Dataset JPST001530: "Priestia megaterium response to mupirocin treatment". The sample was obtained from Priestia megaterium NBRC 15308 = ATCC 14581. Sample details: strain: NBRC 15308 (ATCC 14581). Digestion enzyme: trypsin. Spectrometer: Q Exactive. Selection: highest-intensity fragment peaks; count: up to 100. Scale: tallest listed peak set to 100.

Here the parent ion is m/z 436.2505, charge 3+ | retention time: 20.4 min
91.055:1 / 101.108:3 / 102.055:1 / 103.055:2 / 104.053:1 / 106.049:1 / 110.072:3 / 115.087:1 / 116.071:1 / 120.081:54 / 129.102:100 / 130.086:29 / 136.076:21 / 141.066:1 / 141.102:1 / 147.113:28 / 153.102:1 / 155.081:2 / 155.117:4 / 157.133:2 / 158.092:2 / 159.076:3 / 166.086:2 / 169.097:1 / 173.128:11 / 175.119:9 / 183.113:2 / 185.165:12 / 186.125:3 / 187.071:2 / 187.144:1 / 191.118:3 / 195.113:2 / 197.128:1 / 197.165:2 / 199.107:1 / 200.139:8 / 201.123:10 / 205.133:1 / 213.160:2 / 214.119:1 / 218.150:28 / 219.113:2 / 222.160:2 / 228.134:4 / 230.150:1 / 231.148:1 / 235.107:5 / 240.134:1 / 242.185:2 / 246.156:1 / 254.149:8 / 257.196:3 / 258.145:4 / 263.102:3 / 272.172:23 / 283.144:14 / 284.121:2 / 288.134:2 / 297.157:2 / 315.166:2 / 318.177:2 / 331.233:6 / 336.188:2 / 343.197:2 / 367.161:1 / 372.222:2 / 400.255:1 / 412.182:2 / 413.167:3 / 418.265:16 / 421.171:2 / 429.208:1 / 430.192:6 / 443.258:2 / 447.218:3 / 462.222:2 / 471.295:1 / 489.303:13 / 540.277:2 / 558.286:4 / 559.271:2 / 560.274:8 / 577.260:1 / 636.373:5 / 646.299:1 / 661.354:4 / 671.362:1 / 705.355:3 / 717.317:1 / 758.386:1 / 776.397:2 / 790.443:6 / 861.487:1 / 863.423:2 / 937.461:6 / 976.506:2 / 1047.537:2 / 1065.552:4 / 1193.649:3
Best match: IKKGEDFASLAK, 99%
Error: +0.3 ppm
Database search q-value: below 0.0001
Taxon: Priestia megaterium
Observed mass: 1305.730 Da
Stretches of unproven order: G4-D6
What each peak is: 129.102 = y1-H2O; 120.081 = immonium F; 130.086 = y1-NH3; 147.113 = y1; 218.150 = y2; 418.265 = y4; 489.303 = y5; 201.123 = y2-NH3; 200.139 = y2-H2O; 331.233 = y3; 430.192 = internal KGED; 937.461 = y9; 636.373 = y6; 1065.552 = y10; 1193.649 = y11; 101.108 = immonium K; 297.157 = internal KGE-H2O; 343.197 = internal ASLA; 336.188 = b6++; 443.258 = internal KKGE; 242.185 = b2; 1047.537 = y10-H2O; 976.506 = b9; 421.171 = internal DFAS; 315.166 = internal KGE; 400.255 = y4-H2O; 102.055 = immonium E; 471.295 = y5-H2O